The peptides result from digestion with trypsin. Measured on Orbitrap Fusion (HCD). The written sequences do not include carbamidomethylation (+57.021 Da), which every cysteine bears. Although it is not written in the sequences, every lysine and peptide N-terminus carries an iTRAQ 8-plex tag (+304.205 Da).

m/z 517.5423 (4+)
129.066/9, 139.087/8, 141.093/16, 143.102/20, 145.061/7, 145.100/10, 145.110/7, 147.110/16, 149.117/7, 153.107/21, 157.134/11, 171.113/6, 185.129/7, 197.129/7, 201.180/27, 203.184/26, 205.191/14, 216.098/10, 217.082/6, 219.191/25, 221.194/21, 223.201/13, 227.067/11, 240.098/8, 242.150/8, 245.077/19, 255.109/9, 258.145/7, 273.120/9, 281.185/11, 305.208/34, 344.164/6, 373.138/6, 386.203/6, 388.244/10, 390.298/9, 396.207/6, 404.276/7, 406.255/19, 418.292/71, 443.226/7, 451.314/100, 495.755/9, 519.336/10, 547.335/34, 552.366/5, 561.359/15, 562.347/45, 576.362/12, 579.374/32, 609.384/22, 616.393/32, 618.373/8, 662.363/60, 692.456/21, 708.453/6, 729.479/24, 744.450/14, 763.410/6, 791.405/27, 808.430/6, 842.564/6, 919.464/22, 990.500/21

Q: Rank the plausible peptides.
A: IEDEQALGSQLQK
Estimated confidence: 0.99

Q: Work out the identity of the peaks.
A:
* 145.06 = int(GS)
* 157.13 = int(AL-CO)
* 171.11 = int(LG)
* 185.13 = int(AL)
* 216.10 = int(SQ)
* 217.08 = int(ED-CO)
* 227.07 = int(ED-H2O)
* 242.15 = int(QL)
* 245.08 = int(ED)
* 255.11 = int(GSQ-H2O)
* 258.15 = int(LGS)
* 273.12 = int(GSQ)
* 386.20 = int(LGSQ)
* 390.30 = a1
* 418.29 = b1
* 451.31 = y1
* 547.34 = b2
* 561.36 = y2-H2O
* 562.35 = y2-NH3
* 579.37 = y2
* 662.36 = b3
* 692.46 = y3
* 763.41 = a4
* 791.41 = b4
* 919.46 = b5
* 990.50 = b6

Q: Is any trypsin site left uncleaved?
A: None.